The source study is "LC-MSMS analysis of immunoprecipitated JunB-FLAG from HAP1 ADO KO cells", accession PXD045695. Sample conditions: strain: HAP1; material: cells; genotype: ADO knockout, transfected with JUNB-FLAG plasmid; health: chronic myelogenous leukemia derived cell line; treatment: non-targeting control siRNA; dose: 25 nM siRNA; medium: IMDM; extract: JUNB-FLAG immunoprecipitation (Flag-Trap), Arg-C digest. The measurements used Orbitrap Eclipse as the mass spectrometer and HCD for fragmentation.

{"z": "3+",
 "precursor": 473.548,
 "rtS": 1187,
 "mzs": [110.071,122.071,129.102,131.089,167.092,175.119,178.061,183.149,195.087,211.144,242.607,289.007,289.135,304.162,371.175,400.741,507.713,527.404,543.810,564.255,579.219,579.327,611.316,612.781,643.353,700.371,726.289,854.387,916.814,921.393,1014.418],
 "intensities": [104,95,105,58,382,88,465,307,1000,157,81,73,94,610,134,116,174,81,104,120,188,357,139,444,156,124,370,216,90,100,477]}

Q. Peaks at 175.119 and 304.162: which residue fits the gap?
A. Taking the difference yields 129.043, in agreement with glutamate (E), residue mass 129.043.

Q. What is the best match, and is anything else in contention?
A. GHPLC[Carbamidomethyl]KFC[Carbamidomethyl]DER
Reliability: 99%

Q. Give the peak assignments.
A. 175.119 = y(1); 304.162 = y(2); 579.219 = y(4); 726.289 = y(5); 854.387 = y(6); 1014.418 = y(7); 507.713 = y(7)²⁺; 564.255 = y(8)²⁺; 612.781 = y(9)²⁺; 195.087 = b(2); 167.092 = a(2); 183.149 = internal PL-CO; 211.144 = internal PL; 289.135 = internal C[Carbamidomethyl]K; 371.175 = internal PLC[Carbamidomethyl]; 110.071 = immonium H

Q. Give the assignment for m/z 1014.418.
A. The annotation at m/z 1014.418 is y(7), which stands for the last 7 residues (CKFCDER), charge 1+.

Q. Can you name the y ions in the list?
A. y1, y2, y4, y5, y6, y7, y8 and y9.

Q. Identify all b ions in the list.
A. b2.